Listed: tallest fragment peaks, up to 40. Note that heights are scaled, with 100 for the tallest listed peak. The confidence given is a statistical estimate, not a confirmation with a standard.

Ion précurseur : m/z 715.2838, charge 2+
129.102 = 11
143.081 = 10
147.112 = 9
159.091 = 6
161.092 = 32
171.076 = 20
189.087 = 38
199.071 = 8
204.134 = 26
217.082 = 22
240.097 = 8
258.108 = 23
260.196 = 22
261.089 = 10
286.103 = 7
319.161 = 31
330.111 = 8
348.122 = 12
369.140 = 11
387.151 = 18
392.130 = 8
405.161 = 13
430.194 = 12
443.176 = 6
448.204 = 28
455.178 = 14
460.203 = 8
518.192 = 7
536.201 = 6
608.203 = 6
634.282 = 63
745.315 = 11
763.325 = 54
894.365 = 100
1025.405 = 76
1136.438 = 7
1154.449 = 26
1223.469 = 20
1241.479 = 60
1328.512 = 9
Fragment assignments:
| m/z | ion |
|---|---|
| 129.102 | y1-H2O |
| 147.112 | y1 |
| 159.091 | imm(W) |
| 161.092 | a2 |
| 171.076 | b2-H2O |
| 189.087 | b2 |
| 199.071 | int(SE-H2O) |
| 204.134 | y2 |
| 217.082 | int(SE) |
| 258.108 | b3-H2O |
| 261.089 | int(EM) |
| 319.161 | y3 |
| 330.111 | int(SEM-H2O) |
| 348.122 | int(SEM) |
| 387.151 | b4-H2O |
| 392.130 | int(EMM) |
| 405.161 | b4 |
| 430.194 | y4-H2O |
| 448.204 | y4 |
| 518.192 | b5-H2O |
| 536.201 | b5 |
| 634.282 | y5 |
| 745.315 | y6-H2O |
| 763.325 | y6 |
| 894.365 | y7 |
| 1025.405 | y8 |
| 1136.438 | y9-H2O |
| 1154.449 | y9 |
| 1223.469 | y10-H2O |
| 1241.479 | y10 |
| 1328.512 | y11 |
Interpretation: TSSEMMEWEDGK (near certain)
Formula: C58H88N14O24S2
Intensity explained: 90%
Bond coverage: 11 of 11
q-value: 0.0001
Protein match: Large ribosomal subunit protein bL31B (rpmE2, P66195)
Protein positions: 30-41
Precursor neutral mass: 1428.553 Da

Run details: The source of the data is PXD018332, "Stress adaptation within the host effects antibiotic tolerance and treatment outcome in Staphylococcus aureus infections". Species: Staphylococcus aureus. Protein digestion was performed with trypsin. MS used: Q Exactive.